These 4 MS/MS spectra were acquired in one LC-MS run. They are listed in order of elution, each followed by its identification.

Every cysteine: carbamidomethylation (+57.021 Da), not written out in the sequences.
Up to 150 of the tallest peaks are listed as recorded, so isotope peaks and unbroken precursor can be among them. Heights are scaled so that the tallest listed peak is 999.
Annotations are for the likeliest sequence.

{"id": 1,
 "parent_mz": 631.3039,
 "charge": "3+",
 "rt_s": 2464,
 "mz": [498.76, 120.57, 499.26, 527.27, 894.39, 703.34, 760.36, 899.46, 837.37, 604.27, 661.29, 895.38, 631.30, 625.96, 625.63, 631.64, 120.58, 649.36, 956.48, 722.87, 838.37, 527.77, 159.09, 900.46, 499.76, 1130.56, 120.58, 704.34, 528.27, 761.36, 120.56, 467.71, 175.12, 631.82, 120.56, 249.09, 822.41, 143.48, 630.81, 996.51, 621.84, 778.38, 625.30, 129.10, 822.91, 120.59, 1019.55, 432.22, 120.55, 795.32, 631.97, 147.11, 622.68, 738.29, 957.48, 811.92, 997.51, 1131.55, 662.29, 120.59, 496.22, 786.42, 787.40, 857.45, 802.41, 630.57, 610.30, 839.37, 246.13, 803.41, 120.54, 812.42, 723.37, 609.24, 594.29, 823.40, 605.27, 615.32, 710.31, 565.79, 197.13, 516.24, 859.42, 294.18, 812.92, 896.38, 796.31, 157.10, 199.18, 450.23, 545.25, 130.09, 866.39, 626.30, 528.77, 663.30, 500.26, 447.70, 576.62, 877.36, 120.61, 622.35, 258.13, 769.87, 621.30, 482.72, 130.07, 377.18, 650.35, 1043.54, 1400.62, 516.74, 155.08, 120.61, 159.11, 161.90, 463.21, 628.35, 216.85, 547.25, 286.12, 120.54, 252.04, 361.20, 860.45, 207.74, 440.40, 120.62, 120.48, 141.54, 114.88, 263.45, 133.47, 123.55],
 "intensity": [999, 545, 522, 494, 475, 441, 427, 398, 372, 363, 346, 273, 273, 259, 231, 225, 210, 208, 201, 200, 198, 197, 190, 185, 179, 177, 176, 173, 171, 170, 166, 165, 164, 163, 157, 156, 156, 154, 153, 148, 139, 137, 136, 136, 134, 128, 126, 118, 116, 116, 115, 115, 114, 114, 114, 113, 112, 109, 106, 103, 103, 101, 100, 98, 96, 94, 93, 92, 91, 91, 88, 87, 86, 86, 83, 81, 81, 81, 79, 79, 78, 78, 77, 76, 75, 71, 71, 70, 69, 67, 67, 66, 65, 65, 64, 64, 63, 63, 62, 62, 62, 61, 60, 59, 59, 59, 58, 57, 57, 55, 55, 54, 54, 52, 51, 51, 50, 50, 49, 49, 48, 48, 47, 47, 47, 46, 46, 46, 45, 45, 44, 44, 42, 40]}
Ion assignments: 147.11 is y1+, 649.36 is y5+, 786.42 is y6+, 857.45 is y7+, 1043.54 is y8+, 1130.56 is y9+, 565.79 is y9++, 615.32 is y10++, 722.87 is y12++, 822.41 is y14++, 249.09 is b2+, 129.10 is y1-H2O+, 130.09 is y1-NH3+, 778.38 is y13-NH3++, 625.30 is precursor-H2O+++, 625.63 is precursor-NH3+++, 631.30 is precursor+++, 159.09 is immonium W, 625.96 is precursor-NH3+++ 13C, 626.30 is precursor-NH3+++ 13C2, 631.64 is precursor+++ 13C, 631.97 is precursor+++ 13C2, 650.35 is y5+ 13C, 723.37 is y12++ 13C, 822.91 is y14++ 13C
Peptide: M[+15.9949]TAQSQVSWAHPEYIK (prob. 0.99)
Chemical formula: C84H126N22O26S
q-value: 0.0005
Source protein: Zinc finger protein sdc-3 (sdc-3, P34706)
Position in protein: 1964-1979
Organism: Caenorhabditis elegans
Order not shown by the fragments: M1-T2, A3-Q4, S5-Q6, P12-I15

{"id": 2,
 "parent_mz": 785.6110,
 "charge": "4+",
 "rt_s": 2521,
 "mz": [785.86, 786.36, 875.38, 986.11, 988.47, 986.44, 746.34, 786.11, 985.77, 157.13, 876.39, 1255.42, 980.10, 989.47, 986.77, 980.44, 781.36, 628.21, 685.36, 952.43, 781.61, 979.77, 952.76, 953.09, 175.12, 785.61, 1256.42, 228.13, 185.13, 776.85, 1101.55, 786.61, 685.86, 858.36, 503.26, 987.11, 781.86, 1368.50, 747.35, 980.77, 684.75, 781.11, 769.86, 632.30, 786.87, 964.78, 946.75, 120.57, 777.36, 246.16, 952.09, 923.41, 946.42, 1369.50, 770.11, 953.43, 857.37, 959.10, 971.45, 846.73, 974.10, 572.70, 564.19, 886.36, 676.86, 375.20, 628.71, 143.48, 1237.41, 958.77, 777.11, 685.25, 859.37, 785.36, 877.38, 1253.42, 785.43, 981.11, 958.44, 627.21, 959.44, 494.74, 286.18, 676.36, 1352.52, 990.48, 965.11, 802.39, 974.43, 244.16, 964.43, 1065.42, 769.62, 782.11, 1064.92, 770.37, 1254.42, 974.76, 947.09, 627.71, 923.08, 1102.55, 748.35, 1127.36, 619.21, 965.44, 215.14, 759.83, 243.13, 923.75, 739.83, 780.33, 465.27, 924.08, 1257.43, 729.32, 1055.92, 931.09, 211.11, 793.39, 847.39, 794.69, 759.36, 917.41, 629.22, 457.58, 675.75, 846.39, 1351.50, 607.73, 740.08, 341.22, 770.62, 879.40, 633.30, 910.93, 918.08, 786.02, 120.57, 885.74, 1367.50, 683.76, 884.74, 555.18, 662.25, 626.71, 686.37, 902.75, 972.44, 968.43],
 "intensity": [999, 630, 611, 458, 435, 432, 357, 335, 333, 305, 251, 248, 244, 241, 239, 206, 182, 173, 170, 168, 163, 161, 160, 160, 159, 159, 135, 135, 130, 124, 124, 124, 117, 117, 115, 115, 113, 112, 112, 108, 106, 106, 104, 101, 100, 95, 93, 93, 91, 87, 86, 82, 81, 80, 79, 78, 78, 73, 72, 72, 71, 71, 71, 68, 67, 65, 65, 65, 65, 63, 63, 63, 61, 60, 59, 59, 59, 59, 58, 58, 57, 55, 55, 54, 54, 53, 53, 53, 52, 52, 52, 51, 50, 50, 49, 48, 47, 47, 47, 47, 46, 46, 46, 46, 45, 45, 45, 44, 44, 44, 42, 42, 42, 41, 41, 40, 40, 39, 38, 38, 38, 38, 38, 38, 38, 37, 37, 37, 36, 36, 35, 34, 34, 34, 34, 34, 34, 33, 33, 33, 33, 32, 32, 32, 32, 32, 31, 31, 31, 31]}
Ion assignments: 175.12 is y1+, 244.16 is y3++, 465.27 is y7++, 685.36 is y11++, 802.39 is y13++, 846.39 is y21+++, 884.74 is y22+++, 923.08 is y23+++, 952.09 is y24+++, 985.77 is y25+++, 185.13 is b2+, 286.18 is b3+, 971.45 is b9+, 676.36 is y11-H2O++, 793.39 is y13-H2O++, 857.37 is b8-NH3+, 157.13 is a2+, 769.62 is precursor-CH4SO++++, 781.11 is precursor-H2O++++, 781.36 is precursor-NH3++++, 785.61 is precursor++++, 676.86 is y11-H2O++ 13C, 685.86 is y11++ 13C, 686.37 is y11++ 13C2, 769.86 is precursor-CH4SO++++ 13C, 770.11 is precursor-CH4SO++++ 13C2, 781.61 is precursor-NH3++++ 13C, 781.86 is precursor-NH3++++ 13C2, 782.11 is precursor-NH3++++ 13C3, 846.73 is y21+++ 13C, 923.41 is y23+++ 13C, 923.75 is y23+++ 13C2, 924.08 is y23+++ 13C3, 952.43 is y24+++ 13C, 952.76 is y24+++ 13C2, 953.09 is y24+++ 13C3, 986.11 is y25+++ 13C, 986.44 is y25+++ 13C2, 986.77 is y25+++ 13C3
Peptide: ALTSDDDRPYADTDSM[+15.9949]PEVDLDVDRRR (prob. 0.90)
Chemical formula: C127H203N39O52S
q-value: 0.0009
Source protein: Chromosome condensation protein dpy-27 (dpy-27, P48996)
Position in protein: 8-34
Organism: Caenorhabditis elegans
Order not shown by the fragments: A1-L2, D7-P9, Y10-D14, S15-M16, P17-D20, L21-D24

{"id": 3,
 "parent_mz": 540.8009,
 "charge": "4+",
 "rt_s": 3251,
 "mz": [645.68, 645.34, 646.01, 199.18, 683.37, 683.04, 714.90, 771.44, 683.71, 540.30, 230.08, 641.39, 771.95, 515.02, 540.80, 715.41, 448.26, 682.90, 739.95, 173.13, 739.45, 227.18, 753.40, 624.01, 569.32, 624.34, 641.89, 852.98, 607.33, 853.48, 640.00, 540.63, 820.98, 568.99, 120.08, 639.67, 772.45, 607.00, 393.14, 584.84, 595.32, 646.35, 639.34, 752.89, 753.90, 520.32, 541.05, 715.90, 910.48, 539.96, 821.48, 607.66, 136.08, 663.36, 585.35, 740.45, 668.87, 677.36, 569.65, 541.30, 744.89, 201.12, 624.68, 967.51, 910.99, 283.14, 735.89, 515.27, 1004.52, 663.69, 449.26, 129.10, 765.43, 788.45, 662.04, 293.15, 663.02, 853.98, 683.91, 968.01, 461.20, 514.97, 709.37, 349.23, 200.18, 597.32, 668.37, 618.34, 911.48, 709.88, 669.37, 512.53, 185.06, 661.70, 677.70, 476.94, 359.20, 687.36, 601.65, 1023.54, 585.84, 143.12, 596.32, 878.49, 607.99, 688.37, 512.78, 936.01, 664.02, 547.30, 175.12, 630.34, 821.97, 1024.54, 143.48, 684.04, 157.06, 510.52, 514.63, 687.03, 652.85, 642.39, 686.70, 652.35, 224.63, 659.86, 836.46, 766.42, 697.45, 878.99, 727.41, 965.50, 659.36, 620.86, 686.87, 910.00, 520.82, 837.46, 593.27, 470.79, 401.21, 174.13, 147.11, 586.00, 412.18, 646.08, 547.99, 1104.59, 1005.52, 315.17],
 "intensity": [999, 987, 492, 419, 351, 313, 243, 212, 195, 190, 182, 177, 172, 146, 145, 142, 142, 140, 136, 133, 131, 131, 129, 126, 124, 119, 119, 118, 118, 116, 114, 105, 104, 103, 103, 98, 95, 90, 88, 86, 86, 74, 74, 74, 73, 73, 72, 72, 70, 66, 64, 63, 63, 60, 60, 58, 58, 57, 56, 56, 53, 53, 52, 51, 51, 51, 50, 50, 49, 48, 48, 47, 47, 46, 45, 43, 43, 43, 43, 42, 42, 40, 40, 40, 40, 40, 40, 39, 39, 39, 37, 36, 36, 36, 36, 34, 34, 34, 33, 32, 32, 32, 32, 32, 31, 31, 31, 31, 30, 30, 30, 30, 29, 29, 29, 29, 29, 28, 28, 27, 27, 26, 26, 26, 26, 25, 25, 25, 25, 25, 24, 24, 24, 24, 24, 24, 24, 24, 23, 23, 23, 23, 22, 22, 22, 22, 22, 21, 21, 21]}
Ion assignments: 175.12 is y1+, 697.45 is y6+, 349.23 is y6++, 470.79 is y8++, 520.32 is y9++, 584.84 is y10++, 641.39 is y11++, 714.90 is y12++, 476.94 is y12+++, 771.44 is y13++, 514.63 is y13+++, 852.98 is y14++, 568.99 is y14+++, 910.00 is y15++, 607.00 is y15+++, 967.51 is y16++, 645.34 is y16+++, 683.04 is y17+++, 512.53 is y17++++, 227.18 is b2+, 682.90 is y12-CH4SO++, 739.45 is y13-CH4SO++, 820.98 is y14-CH4SO++, 199.18 is a2+, 540.80 is precursor++++, 230.08 is int(DN), 393.14 is int(DNY), 136.08 is immonium Y, 200.18 is a2+ 13C, 512.78 is y17++++ 13C, 514.97 is y13+++ 13C, 520.82 is y9++ 13C, 541.05 is precursor++++ 13C, 569.32 is y14+++ 13C, 569.65 is y14+++ 13C2, 585.35 is y10++ 13C, 607.33 is y15+++ 13C, 607.66 is y15+++ 13C2, 641.89 is y11++ 13C, 642.39 is y11++ 13C2, 645.68 is y16+++ 13C, 646.01 is y16+++ 13C2, 646.35 is y16+++ 13C3, 683.37 is y17+++ 13C, 683.71 is y17+++ 13C2, 684.04 is y17+++ 13C3, 715.41 is y12++ 13C, 715.90 is y12++ 13C2, 739.95 is y13-CH4SO++ 13C, 740.45 is y13-CH4SO++ 13C2, 771.95 is y13++ 13C, 772.45 is y13++ 13C2, 821.48 is y14-CH4SO++ 13C, 821.97 is y14-CH4SO++ 13C2, 853.48 is y14++ 13C, 853.98 is y14++ 13C2, 968.01 is y16++ 13C
Peptide: ILDNYLM[+15.9949]LEVKDRPVIGR (prob. 0.99)
Chemical formula: C96H162N26O28S
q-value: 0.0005
Source protein: Condensin complex subunit dpy-26 (dpy-26, G5EGE9)
Position in protein: 341-358
Organism: Caenorhabditis elegans
Order not shown by the fragments: K11-D12, R13-G17

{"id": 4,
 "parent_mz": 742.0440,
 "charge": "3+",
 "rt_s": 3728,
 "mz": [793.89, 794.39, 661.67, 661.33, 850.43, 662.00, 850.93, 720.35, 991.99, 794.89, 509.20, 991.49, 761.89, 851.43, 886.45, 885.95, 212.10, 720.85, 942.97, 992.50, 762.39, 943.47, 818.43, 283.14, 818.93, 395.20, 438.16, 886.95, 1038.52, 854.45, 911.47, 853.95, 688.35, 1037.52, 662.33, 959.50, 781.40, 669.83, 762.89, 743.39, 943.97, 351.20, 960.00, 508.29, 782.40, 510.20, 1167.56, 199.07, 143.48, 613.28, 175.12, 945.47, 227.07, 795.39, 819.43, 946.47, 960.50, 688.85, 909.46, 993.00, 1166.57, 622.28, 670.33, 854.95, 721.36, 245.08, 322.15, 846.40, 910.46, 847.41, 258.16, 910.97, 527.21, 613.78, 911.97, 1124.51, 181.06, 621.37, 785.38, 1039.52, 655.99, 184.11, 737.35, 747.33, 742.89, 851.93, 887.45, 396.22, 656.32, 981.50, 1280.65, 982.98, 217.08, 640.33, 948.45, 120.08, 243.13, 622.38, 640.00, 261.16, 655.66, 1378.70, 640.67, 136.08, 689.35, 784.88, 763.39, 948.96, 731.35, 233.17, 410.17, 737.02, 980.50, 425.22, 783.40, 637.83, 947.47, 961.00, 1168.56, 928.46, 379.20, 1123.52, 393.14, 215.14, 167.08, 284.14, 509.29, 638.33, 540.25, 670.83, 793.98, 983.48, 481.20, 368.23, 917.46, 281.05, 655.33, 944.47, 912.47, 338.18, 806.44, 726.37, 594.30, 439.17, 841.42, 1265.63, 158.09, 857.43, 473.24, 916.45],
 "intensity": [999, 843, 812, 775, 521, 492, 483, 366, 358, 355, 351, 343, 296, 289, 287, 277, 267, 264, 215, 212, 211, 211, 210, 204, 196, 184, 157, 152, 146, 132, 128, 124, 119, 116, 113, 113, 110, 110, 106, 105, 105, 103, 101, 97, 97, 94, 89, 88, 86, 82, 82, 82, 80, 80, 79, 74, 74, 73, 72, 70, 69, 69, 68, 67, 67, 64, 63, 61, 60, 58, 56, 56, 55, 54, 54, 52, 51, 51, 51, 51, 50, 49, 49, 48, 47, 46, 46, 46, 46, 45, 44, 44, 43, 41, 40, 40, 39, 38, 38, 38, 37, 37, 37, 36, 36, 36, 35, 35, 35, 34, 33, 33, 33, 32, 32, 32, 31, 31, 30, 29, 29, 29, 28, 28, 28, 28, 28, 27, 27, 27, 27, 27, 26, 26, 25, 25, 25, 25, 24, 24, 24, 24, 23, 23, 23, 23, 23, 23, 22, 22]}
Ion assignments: 175.12 is y1+, 338.18 is y2+, 395.20 is y3+, 508.29 is y4+, 621.37 is y5+, 781.40 is y6+, 909.46 is y7+, 980.50 is y8+, 1037.52 is y9+, 1166.57 is y10+, 1378.70 is y12+, 689.35 is y18+++, 747.33 is b7+, 846.40 is b8+, 945.47 is b9+, 158.09 is y1-NH3+, 782.40 is b8-CH4SO+, 136.08 is immonium Y, 509.29 is y4+ 13C, 622.38 is y5+ 13C, 783.40 is b8-CH4SO+ 13C, 910.46 is y7+ 13C, 946.47 is b9+ 13C, 947.47 is b9+ 13C2, 1038.52 is y9+ 13C, 1039.52 is y9+ 13C2, 1167.56 is y10+ 13C, 1168.56 is y10+ 13C2
Peptide: ASIQEM[+15.9949]AVVLEGAQCIIGYR (prob. 0.90)
Chemical formula: C95H158N26O31S2
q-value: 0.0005
Source protein: Condensin complex subunit dpy-26 (dpy-26, G5EGE9)
Position in protein: 92-111
Organism: Caenorhabditis elegans
Order not shown by the fragments: A1-S2, I3-A7

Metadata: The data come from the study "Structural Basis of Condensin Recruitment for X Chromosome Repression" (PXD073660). The sample was sourced from Caenorhabditis elegans. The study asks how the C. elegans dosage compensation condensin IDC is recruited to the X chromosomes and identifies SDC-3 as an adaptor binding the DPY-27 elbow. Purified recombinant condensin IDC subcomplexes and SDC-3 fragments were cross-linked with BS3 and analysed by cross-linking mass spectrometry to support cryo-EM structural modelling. Peptides were produced with trypsin as the protease. The measurements were made on Orbitrap Ascend.